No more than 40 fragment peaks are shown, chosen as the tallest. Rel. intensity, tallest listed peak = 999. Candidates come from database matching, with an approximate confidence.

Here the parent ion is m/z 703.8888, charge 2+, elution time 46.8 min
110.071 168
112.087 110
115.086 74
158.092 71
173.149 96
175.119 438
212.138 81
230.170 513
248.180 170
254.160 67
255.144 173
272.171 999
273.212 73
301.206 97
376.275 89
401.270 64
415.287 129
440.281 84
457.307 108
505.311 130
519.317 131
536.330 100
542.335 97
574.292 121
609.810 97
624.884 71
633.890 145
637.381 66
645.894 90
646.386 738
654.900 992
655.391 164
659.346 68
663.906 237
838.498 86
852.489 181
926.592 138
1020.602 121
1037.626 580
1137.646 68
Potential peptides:
1. [TMT6plex]-ARPSLTVT[Phospho]PR | 0.90
Modified residues: a TMT 6/10/11-plex tag on the N-terminus and phosphorylation on T8 | Chemical formula: C55[13C]4H105N17[15N]O19P | Error: -1.1 ppm | Intensity explained: 59% | Bonds covered: 4 of 9 | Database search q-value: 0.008 | Protein's organism: Homo sapiens | Residues the ladder does not order: P3-T8
Labelled peaks: y1 = 175.119; y2 = 272.171; b1 = 301.206; b2 = 457.307; y1-NH3 = 158.092; y2-H2O = 254.160; y2-NH3 = 255.144; y8-H3PO4 = 852.489; b2-NH3 = 440.281; b6-NH3 = 838.498; b8-H3PO4 = 1037.626; b8-H3PO4^2 = 519.317; a1 = 273.212; precursor-H3PO4^2 = 654.900; immonium R-NH3 = 112.087; intact tag = 230.170

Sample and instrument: The sample material stems from Homo sapiens. The protein sample was treated with trypsin for digestion. MS instrument: Q Exactive.